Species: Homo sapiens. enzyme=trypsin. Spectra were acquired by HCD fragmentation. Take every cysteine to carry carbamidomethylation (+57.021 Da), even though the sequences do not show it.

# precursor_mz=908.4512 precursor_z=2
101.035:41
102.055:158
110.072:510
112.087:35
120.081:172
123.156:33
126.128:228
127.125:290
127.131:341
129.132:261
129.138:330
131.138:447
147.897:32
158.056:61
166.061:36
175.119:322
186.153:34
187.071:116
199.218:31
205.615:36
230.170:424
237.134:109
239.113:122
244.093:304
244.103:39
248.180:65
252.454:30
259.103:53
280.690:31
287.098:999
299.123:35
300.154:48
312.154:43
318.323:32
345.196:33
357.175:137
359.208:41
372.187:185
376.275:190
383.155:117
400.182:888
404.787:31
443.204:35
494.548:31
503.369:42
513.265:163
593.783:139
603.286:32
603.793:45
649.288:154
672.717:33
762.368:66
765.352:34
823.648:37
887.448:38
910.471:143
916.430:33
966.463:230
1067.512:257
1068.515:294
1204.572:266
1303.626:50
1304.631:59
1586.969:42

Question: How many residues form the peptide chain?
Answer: The peptide is 17 residues long.

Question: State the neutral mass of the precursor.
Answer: 1814.888 Da, which is the difference m/z − 1.00728 multiplied by 2.

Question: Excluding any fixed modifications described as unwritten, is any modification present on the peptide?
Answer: Yes, list carbamylation on the N-terminus.

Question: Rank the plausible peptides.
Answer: (carb)-GGELLVHTGFLGSSQDR [99%]

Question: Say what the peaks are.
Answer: 287.098 = b3, 400.182 = b4, 110.072 = H immonium, 175.119 = y1, 244.093 = int. QD, 1068.515 = y10 iso1, 1204.572 = y11, 1067.512 = y10, 966.463 = y9, 372.187 = a4, 120.081 = F immonium, 513.265 = b5, 102.055 = E immonium, 649.288 = y6, 593.783 = y11-18(2+), 239.113 = int. HT, 187.071 = int. GE, 237.134 = int. VH, 762.368 = y7, 158.056 = b2, 1304.631 = y12 iso1, 259.103 = a3, 1303.626 = y12, 300.154 = int. GEL, 101.035 = b1, 112.087 = R-17 immonium, 443.204 = int. HTGF

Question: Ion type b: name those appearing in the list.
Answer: b1, b2, b3, b4 and b5.

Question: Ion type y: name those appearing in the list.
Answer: y1, y6, y7, y9, y10, y11 and y12.